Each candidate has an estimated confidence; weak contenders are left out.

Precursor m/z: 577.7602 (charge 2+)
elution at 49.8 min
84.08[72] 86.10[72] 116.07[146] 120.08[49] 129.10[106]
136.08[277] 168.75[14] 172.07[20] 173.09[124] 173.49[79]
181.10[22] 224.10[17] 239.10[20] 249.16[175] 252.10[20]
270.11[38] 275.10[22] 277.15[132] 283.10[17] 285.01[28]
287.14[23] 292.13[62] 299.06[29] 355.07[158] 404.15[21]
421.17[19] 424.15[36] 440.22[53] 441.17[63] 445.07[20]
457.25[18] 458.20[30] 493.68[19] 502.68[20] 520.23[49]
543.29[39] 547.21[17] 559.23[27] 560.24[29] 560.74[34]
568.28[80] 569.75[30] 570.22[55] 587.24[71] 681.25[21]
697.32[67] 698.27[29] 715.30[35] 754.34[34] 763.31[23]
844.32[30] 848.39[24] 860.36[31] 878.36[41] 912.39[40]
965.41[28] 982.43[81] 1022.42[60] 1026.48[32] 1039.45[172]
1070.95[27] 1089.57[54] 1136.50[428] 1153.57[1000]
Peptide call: YLYQEGNNGP
Chance of being right: 99%
Elemental formula: C51H71N13O18
Calculated mass: 1153.5040 Da
Precursor mass error: +1.6 ppm
Cleavages seen: 8 of 9
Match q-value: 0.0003
Source protein: SWI/SNF-related matrix-associated actin-dependent regulator of chromatin subfamily A containing DEAD/H box 1 (SMARCAD1, Q9H4L7)
Interpreted peaks: L/I immonium 86.10, y1 116.07, Y immonium 136.08, int(GN) 172.07, y2 173.09, a2 249.16, y3-NH3 270.11, b2 277.15, y3 287.14, int(YQ) 292.13, int(YQE) 421.17, b3 440.22, y5-NH3 441.17, y5 458.20, b4 568.28, y6-NH3 570.22, y6 587.24, b5 697.32, y7-NH3 698.27, y7 715.30, b6 754.34, y8-H2O 860.36, y8 878.36, b8-NH3 965.41, b8 982.43, b9-NH3 1022.42, b9 1039.45

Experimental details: The sample comes from Homo sapiens. The peptides were analyzed without enzymatic digestion. The measurements were made on Orbitrap Fusion.